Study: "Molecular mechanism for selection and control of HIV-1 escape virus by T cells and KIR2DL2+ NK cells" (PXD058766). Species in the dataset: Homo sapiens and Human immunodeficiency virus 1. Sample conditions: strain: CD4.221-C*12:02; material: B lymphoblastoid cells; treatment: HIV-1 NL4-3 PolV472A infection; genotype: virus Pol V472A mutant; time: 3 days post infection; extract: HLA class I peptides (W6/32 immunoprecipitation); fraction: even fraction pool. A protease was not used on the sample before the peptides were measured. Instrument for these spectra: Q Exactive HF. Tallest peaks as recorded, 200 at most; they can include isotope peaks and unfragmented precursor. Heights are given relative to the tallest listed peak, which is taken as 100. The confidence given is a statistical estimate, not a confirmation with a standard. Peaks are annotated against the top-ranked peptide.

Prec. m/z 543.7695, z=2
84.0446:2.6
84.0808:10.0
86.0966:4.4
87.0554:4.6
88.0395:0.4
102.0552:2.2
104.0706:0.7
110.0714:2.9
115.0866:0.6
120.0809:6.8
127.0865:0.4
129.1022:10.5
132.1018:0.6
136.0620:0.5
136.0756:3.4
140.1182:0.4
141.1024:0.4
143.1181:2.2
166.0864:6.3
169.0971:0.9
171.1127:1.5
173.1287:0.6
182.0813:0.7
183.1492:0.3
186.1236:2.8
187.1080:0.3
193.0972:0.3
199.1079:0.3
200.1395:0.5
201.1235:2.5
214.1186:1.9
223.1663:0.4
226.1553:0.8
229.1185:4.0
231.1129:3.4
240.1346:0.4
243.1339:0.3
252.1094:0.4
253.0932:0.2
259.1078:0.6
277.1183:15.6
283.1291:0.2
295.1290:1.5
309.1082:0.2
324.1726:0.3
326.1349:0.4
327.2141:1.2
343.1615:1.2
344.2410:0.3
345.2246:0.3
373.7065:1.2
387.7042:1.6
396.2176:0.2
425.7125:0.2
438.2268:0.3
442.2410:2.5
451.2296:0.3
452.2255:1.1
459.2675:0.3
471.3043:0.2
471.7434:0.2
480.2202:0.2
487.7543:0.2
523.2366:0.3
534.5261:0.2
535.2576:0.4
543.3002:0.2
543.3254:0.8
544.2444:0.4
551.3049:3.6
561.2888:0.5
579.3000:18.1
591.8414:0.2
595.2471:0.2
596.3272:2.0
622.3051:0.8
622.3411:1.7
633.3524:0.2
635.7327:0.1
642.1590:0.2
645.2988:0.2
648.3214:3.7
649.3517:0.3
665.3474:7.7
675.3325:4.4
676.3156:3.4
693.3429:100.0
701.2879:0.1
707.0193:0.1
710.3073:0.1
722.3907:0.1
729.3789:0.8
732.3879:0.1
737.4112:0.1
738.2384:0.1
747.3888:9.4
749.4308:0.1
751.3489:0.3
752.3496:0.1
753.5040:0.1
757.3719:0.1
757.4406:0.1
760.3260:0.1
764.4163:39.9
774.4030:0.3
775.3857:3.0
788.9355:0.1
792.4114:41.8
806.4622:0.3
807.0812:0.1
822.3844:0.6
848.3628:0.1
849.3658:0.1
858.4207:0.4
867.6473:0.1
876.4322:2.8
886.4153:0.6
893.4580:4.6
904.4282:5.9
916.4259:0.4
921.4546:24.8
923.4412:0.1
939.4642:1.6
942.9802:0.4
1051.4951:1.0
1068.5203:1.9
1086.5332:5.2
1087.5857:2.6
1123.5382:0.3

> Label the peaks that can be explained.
[(166.0864, "y_1 +F"), (295.1290, "y_2 +E"), (645.2988, "y_5 +HNV"), (760.3260, "y_6 +D"), (916.4259, "y_7 +R"), (171.1127, "b_2 +AV"), (327.2141, "b_3 +R"), (442.2410, "b_4 +D"), (579.3000, "b_5 +H"), (693.3429, "b_6 +N"), (792.4114, "b_7 +V"), (921.4546, "b_8 +E"), (277.1183, "y_2-H2O"), (561.2888, "b_5-H2O"), (675.3325, "b_6-H2O"), (676.3156, "b_6-NH3"), (774.4030, "b_7-H2O"), (775.3857, "b_7-NH3"), (387.7042, "b_7-H2O(2+)"), (904.4282, "b_8-NH3"), (452.2255, "b_8-H2O(2+)"), (143.1181, "a_2"), (551.3049, "a_5"), (665.3474, "a_6"), (764.4163, "a_7"), (893.4580, "a_8"), (535.2576, "parent-NH3(2+)"), (1086.5332, "parent"), (186.1236, "int NV-CO"), (201.1235, "int VE-CO"), (214.1186, "int NV"), (229.1185, "int VE"), (252.1094, "int HN"), (253.0932, "int DH"), (343.1615, "int NVE"), (480.2202, "int HNVE"), (523.2366, "int RDHN"), (84.0446, "imm. E-H2O"), (87.0554, "imm. N"), (88.0395, "imm. D"), (102.0552, "imm. E"), (110.0714, "imm. H"), (120.0809, "imm. F")]

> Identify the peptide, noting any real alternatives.
AVRDHNVEF
Est. probability: 99%

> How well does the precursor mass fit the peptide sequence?
We calculate m/z 543.7700, so the error is -0.9 ppm.

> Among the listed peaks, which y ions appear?
y1, y2, y5, y6 and y7.